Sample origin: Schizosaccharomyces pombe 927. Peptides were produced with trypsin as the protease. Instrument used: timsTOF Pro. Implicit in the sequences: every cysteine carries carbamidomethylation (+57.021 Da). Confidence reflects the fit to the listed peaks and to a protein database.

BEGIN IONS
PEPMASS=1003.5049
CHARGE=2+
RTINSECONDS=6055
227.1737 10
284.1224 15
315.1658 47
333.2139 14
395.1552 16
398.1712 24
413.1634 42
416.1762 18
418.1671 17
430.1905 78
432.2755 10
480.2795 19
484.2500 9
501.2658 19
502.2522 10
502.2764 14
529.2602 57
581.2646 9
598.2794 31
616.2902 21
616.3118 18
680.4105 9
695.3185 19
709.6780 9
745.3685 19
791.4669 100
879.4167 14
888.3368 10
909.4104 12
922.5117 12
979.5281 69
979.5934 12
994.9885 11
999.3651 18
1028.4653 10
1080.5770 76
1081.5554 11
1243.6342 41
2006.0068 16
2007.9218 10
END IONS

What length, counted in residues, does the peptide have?
It contains 18 residues.

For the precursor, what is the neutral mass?
With 1.00728 as the proton mass, (m/z − 1.00728) × 2 = 2004.995 Da.

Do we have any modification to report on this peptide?
No, none to report.

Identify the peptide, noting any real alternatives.
#1 SNIDVSFYTGMPTLFSVK (prob. 0.99)

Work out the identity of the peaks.
315.1658 -> b3, 333.2139 -> y3, 398.1712 -> internal SFY, 413.1634 -> b4-NH3, 430.1905 -> b4, 480.2795 -> y4, 501.2658 -> a5, 529.2602 -> b5, 598.2794 -> b6-H2O, 616.2902 -> b6, 791.4669 -> y7, 909.4104 -> b8-NH3, 922.5117 -> y8, 979.5281 -> y9, 994.9885 -> parent-NH3 2+, 1080.5770 -> y10, 1243.6342 -> y11

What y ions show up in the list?
y3, y4, y7, y8, y9, y10 and y11.

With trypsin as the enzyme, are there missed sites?
None.

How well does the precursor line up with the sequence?
That is an error of +4.3 ppm, since the calculated m/z is 1003.5006.